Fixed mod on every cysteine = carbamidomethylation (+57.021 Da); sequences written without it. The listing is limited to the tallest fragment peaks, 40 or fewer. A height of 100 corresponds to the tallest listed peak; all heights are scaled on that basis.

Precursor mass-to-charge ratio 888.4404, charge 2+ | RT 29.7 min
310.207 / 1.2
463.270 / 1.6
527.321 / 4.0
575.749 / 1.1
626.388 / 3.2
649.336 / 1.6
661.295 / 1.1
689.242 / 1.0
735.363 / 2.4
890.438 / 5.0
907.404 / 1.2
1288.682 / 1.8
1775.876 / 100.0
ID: LTIQAVAGDGDSADRMR
Match confidence: very likely, 90%
Modifications: none | Formula: C71H122N24O27S | Monoisotopic mass: 1774.8632 Da | Explained intensity: 90% | Bond coverage: 4 of 16 | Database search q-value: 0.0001 | From protein: Translation initiation factor IF-2 (infB, Q9AC25) | Measured neutral mass: 1774.866 Da | Stretches of unproven order: L1-A5, A7-D9, G10-D11, S12-R17
Marked peaks:
310.207,b3-H2O
527.321,b5
575.749,y11^2+
626.388,b6
735.363,y6
907.404,y8
1775.876,precursor

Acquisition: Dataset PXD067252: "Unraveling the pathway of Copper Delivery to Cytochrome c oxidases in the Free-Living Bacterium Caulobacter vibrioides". This sample is of Caulobacter vibrioides NA1000 origin. Sample details: strain: NA1000; material: whole cells. The protease here was trypsin. Acquisition instrument: timsTOF Pro.